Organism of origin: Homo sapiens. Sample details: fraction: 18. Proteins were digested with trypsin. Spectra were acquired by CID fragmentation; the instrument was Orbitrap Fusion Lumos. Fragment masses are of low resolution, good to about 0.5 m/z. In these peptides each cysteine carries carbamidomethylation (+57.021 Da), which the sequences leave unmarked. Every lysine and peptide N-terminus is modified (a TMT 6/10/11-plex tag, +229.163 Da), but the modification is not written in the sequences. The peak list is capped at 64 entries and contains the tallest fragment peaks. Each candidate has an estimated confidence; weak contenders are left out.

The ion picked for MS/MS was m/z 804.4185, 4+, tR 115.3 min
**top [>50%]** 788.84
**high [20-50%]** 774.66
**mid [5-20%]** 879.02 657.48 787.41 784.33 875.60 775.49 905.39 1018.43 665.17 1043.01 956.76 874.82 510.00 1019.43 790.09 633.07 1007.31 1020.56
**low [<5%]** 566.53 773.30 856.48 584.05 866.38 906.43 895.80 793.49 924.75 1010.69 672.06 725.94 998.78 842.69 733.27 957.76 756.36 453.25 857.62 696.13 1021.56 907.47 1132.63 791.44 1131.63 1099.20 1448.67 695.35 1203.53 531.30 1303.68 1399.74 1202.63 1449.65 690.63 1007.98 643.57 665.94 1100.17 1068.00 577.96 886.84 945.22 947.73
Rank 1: WDEMNILATYHPADKDYGLM[Oxidation]K 99%
Modified residues: oxidation on M20
Molecular formula: C137[13C]12H227N30[15N]3O41S2
Explained intensity: 20%
Source protein: Protein phosphatase inhibitor 2 (PPP1R2, P41236)
Residues: 47-67
Organism: Homo sapiens
Precursor neutral mass: 3213.645 Da
Order taken from the database: W1-D2, E3-M4, Y10-D16, Y17-K21
Ions assigned:
531.30 b_2
773.30 b_4-H2O
787.41 b_16 3+
791.44 b_4
856.48 y_5
857.62 y_5 isotope
905.39 b_5
906.43 b_5 isotope
956.76 y_12 2+
1007.31 y_13 2+
1018.43 b_6
1019.43 b_6 isotope
1099.20 y_15 2+
1131.63 b_7
1202.63 b_8
1303.68 b_9
1448.67 b_10-H2O
1449.65 b_10-H2O isotope